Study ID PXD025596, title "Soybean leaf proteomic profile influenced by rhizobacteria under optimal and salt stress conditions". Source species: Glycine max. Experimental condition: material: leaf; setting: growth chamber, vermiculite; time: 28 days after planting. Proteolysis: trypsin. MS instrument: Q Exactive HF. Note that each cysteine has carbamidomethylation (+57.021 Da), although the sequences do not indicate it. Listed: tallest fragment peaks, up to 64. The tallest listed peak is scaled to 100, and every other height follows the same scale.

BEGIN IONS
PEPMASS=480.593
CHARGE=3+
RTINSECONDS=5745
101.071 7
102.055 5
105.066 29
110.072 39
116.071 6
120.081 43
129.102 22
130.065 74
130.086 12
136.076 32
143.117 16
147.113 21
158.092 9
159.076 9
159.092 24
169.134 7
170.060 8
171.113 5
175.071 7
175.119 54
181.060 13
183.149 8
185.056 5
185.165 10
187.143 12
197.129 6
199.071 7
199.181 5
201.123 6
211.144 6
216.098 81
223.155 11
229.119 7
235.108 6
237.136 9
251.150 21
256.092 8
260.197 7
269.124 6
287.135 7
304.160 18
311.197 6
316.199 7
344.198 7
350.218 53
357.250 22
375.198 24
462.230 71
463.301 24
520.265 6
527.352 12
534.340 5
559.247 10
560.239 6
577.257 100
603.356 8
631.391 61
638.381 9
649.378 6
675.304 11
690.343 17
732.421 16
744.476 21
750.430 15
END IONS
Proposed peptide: LVHLWTLDSAER
How sure: almost certain
Mods: none; Intensity explained: 47%; Backbone bonds with an ion: 9 of 11; Measured neutral mass: 1438.757 Da; Residues whose order the peaks leave open: L1-H3
What each peak is:
mz,ion
102.055,E immonium
110.072,H immonium
158.092,y1-NH3
159.076,SA internal
159.092,W immonium
175.119,y1
185.165,a2
201.123,LD-CO internal
223.155,HL-CO internal
229.119,LD internal
237.136,VH internal
251.150,HL internal
287.135,y2-NH3
304.160,y2
350.218,b3
375.198,y3
462.230,y4
463.301,b4
559.247,y5-H2O
577.257,y5
649.378,b5
690.343,y6
732.421,b6-H2O
750.430,b6